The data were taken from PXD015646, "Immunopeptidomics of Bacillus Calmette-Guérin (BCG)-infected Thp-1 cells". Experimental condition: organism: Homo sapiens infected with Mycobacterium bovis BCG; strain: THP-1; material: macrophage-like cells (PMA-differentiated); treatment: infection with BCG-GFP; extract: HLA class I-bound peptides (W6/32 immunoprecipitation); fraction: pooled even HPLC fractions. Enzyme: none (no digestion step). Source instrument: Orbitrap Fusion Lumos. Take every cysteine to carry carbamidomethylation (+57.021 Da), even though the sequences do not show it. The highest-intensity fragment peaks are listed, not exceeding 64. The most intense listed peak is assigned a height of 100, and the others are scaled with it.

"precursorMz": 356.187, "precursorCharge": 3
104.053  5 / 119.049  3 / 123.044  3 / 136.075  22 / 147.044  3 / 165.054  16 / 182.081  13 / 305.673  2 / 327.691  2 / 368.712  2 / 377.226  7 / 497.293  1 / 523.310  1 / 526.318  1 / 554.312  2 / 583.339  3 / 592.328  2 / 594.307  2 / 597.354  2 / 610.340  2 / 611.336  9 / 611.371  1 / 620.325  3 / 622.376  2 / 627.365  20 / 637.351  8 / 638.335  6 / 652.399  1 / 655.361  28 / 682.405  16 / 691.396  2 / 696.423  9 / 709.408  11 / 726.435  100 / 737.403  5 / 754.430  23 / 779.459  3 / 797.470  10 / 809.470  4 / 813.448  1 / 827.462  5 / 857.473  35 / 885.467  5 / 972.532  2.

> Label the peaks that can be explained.
y1 +Y = 182.081 | b4 = 497.293 | b5 +G = 554.312 | b6 +T = 655.361 | b7 +V = 754.430 | b8 +M = 885.467 | b6-H2O = 637.351 | b6-NH3 = 638.335 | b7-NH3 = 737.403 | b7-H2O^2 = 368.712 | a5 = 526.318 | a6 = 627.365 | a7 = 726.435 | a8 = 857.473 | M immonium = 104.053 | Y immonium = 136.075

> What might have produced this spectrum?
SPRRGTVMY [99%]

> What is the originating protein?
Tubulin-folding cofactor B (TBCB, Q99426, Homo sapiens), residues 173 to 181.

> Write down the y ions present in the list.
y1.

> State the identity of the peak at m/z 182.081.
m/z 182.081: y1, the last residue (Y), charge 1+.

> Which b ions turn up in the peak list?
b4, b5, b6, b7 and b8.